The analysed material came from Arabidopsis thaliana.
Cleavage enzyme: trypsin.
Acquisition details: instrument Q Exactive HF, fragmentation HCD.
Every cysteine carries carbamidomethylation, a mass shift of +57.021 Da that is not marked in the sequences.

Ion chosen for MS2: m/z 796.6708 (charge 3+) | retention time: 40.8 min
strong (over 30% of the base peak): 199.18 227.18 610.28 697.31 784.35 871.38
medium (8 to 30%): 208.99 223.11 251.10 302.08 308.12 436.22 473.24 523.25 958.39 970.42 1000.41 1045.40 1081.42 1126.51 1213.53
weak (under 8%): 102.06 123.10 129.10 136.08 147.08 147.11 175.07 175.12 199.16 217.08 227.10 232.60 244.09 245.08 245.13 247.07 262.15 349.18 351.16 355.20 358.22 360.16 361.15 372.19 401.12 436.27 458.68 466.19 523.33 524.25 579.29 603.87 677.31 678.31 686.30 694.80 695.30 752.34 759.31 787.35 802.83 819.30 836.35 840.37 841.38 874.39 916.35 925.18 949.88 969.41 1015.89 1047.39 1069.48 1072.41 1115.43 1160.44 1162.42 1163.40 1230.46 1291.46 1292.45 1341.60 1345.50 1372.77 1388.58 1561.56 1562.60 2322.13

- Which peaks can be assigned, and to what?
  [(175.12, "y1+ +R"), (262.15, "y2+ +S"), (349.18, "y3+ +S"), (436.22, "y4+ +S"), (523.25, "y5+ +S"), (610.28, "y6+ +S"), (697.31, "y7+ +S"), (784.35, "y8+ +S"), (871.38, "y9+ +S"), (1000.41, "y10+ +E"), (1115.43, "y11+ +D"), (1230.46, "y12+ +D"), (1345.50, "y13+ +D"), (1561.56, "y15+ +SE"), (958.39, "y18++ +PEK"), (1015.89, "y19++ +D"), (1081.42, "y20++ +M"), (227.18, "b2+ +II"), (358.22, "b3+ +M"), (473.24, "b4+ +D"), (1388.58, "b12+"), (694.80, "b12++"), (759.31, "b13++ +E"), (802.83, "b14++ +S"), (836.35, "y16-H2O++"), (949.88, "y18-NH3++"), (1072.41, "y20-H2O++"), (686.30, "b12-NH3++"), (199.18, "a2+"), (147.08, "int. SS-CO"), (175.07, "int. SS"), (217.08, "int. SE"), (227.10, "int. PE"), (245.08, "int. ED"), (245.13, "int. IM"), (247.07, "int. MD"), (355.20, "int. PEK"), (360.16, "int. IMD"), (102.06, "E immonium")]

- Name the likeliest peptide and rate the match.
  1. IIMDPEKSEDDDESSSSSSSSR (prob. 99%)

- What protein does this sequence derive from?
  SEC12-like protein 2 (STL2P, Q39221), residues 36 to 57; it is shared, with other genes numbering 3.